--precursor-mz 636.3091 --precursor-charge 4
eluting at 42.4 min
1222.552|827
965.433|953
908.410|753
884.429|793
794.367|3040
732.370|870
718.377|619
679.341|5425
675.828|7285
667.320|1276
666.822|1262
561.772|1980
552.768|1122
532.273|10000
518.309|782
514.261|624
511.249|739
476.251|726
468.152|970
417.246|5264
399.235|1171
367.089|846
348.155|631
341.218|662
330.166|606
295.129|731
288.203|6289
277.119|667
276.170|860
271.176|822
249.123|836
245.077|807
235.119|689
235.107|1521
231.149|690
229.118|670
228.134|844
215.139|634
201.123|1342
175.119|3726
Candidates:
- KFEAFNFHTIDINGNDFDEIR | confident, 99%
Elemental formula: C115H164N30O36
Precursor mass error: +5.8 ppm
Intensity explained: 88%
Measured neutral mass: 2541.207 Da
Peak labels: {"532.273": "y4", "675.828": "b11^2+", "288.203": "y2", "679.341": "y5", "417.246": "y3", "175.119": "y1", "794.367": "y6", "561.772": "b9^2+", "201.123": "int(ID-CO)", "667.320": "b11-NH3^2+", "666.822": "b11-H2O^2+", "399.235": "y3-H2O", "552.768": "b9-H2O^2+", "965.433": "y8", "732.370": "b12^2+", "276.170": "b2", "228.134": "int(IN)", "249.123": "int(FE-CO)", "271.176": "y2-NH3", "245.077": "int(DE)", "884.429": "b7", "908.410": "y7", "511.249": "b8^2+", "476.251": "b4", "229.118": "int(ID)", "277.119": "int(FE)", "215.139": "int(TI)", "348.155": "int(FEA)", "514.261": "y4-H2O", "330.166": "int(TID)"}

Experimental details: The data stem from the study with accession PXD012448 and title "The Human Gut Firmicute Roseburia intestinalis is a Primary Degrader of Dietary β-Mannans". The sample was obtained from Roseburia intestinalis L1-82. The sample: strain: L1-82; genome: PRJNA30005; medium: YCFA with 0.5% acetylated galactoglucomannan; time: mid-exponential phase. Protease: trypsin. Acquired on Q Exactive with HCD.